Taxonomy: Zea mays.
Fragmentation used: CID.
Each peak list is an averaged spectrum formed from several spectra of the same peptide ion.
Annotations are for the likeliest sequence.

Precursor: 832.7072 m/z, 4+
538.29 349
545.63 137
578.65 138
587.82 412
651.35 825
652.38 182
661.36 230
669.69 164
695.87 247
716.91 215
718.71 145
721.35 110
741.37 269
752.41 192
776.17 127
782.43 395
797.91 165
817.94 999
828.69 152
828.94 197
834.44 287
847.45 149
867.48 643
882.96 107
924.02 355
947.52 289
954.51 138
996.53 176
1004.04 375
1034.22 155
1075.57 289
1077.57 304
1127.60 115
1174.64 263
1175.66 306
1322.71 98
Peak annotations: 651.35 = y5; 652.38 = y11^2; 716.91 = y12^2; 782.43 = y13^2; 817.94 = y14^2; 545.63 = y14^3; 867.48 = y15^2; 578.65 = y15^3; 924.02 = y16^2; 1004.04 = y17^2; 669.69 = y17^3; 1077.57 = y18^2; 718.71 = y18^3; 721.35 = b6; 834.44 = b7; 947.52 = b8; 1075.57 = b9; 538.29 = b9^2; 1174.64 = b10; 587.82 = b10^2; 661.36 = b11^2; 741.37 = b12^2; 797.91 = b13^2; 847.45 = b14^2; 882.96 = b15^2; 1175.66 = b10 isotope
Sequence: DIIQNHLLQVFC(+57.02)LVAMEKPVSLKPEHIR
Reliability: almost certain
Modifications: carbamidomethylation on C12
Molecular formula: C150H247N41O40S2
Calculated mass: 3326.7995 Da
Backbone bonds with an ion: 13 of 27
Residues the ladder does not order: D1-H6, K18-K23, P24-R28